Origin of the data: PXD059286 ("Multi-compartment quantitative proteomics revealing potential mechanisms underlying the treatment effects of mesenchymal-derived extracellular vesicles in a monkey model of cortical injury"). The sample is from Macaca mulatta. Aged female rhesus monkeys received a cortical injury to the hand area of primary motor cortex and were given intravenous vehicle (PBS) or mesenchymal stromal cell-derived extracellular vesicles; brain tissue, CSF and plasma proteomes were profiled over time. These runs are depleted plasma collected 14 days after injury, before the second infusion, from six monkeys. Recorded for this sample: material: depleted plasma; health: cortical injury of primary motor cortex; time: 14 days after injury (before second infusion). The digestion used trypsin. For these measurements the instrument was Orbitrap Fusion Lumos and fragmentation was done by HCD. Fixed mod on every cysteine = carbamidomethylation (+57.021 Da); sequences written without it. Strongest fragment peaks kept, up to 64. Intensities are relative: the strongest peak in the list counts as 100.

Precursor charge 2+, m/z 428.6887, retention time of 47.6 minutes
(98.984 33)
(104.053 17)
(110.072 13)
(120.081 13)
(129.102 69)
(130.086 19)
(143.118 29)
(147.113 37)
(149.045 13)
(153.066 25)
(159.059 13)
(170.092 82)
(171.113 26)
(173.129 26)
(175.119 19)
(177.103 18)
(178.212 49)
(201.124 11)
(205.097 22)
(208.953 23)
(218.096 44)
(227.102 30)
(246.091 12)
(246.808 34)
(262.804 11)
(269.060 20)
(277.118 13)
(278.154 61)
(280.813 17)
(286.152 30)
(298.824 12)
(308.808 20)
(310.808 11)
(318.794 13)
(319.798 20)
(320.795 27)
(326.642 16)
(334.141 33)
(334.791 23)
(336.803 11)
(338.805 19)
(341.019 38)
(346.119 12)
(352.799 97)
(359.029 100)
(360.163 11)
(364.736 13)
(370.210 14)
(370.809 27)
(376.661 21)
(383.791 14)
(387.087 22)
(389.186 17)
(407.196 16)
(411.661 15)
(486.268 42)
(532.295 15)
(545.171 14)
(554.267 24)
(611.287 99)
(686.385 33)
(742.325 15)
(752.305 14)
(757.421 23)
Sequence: NMGFEMK
Certainty: 99%
PTMs: none | Molecular formula: C36H57N9O11S2 | Theoretical neutral mass: 855.3619 Da | Precursor error: +1.1 ppm | Bond coverage: 6 of 6 | Protein: PZP alpha-2-macroglobulin like (LOC100430319, A0A1D5QF45) | Position in protein: 309-315 | Precursor neutral mass: 855.363 Da | Residues whose order the peaks leave open: none
Identified fragments: immonium M 104.053 | immonium F 120.081 | y1-H2O 129.102 | y1-NH3 130.086 | y1 147.113 | a2 218.096 | b2 246.091 | y2 278.154 | int(GFE) 334.141 | y3-H2O 389.186 | y3 407.196 | y4 554.267 | y5 611.287 | y6 742.325